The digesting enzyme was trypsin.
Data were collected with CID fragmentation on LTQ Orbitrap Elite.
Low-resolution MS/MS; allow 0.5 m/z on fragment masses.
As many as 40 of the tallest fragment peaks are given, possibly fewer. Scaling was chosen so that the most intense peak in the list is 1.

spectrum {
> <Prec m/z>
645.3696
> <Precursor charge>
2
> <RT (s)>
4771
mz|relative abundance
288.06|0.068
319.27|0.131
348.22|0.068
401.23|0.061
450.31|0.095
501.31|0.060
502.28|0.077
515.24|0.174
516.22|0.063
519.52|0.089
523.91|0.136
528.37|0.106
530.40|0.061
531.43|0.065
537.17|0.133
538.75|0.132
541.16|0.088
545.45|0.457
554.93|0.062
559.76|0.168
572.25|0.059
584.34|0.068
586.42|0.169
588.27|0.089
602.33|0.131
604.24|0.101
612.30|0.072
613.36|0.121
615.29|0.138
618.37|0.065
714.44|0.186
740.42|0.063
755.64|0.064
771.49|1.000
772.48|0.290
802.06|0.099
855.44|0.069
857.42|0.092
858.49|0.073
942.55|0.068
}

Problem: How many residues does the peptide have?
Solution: Residues: 12.

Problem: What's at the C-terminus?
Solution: R, that is, arginine.

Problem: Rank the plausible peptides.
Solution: SLFK(carb)GAGANILR
How sure: 85%

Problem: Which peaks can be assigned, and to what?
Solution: b3 = 348.22, y3 = 401.23, b4-H2O = 501.31, b4-NH3 = 502.28, y4 = 515.24, y4 iso1 = 516.22, y10++ = 545.45, y5 = 586.42, y7 = 714.44, y8 = 771.49, y8 iso1 = 772.48, y9 = 942.55